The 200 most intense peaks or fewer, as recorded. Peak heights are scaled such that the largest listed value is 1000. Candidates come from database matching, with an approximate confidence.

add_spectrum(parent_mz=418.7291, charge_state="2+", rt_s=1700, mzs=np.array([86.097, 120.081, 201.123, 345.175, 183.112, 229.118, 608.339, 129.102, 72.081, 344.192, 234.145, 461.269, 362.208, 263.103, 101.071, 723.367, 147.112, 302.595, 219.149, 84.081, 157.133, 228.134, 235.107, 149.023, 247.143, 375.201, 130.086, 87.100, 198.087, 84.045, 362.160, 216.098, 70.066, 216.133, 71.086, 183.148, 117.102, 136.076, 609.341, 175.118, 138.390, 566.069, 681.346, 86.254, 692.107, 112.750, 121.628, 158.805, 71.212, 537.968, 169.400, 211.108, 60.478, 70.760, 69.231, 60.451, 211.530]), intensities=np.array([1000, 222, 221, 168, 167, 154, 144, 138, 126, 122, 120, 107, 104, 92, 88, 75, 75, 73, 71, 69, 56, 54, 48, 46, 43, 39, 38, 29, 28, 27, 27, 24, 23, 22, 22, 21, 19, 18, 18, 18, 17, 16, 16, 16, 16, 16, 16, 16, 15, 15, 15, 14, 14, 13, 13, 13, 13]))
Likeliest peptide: LDFVQSK - 99%
PTMs: none
Formula: C38H61N9O12
Mass error: -0.4 ppm
Matched intensity: 83%
Cleavages seen: 6 of 6
Precursor neutral mass: 835.444 Da
Order not shown by the fragments: none
Peak annotations: 72.081 immonium V, 84.045 immonium Q-NH3, 84.081 immonium K-NH3, 86.097 immonium L/I, 87.100 immonium L/I M+1, 101.071 immonium Q, 120.081 immonium F, 129.102 y1-H2O, 130.086 y1-NH3, 147.112 y1, 198.087 int QS-H2O, 201.123 a2, 211.108 b2-H2O, 216.098 int QS, 216.133 y2-H2O, 219.149 int FV-CO, 228.134 int VQ, 229.118 b2, 234.145 y2, 235.107 int DF-CO, 247.143 int FV, 263.103 int DF, 344.192 y3-H2O, 345.175 y3-NH3, 362.208 y3, 375.201 int FVQ, 461.269 y4, 608.339 y5, 609.341 y5 M+1, 723.367 y6

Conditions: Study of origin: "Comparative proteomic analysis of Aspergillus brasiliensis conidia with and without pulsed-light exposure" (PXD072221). Sampled organism(s): Aspergillus brasiliensis CBS 101740. Digestion of the proteins employed trypsin. Acquired on Q Exactive HF.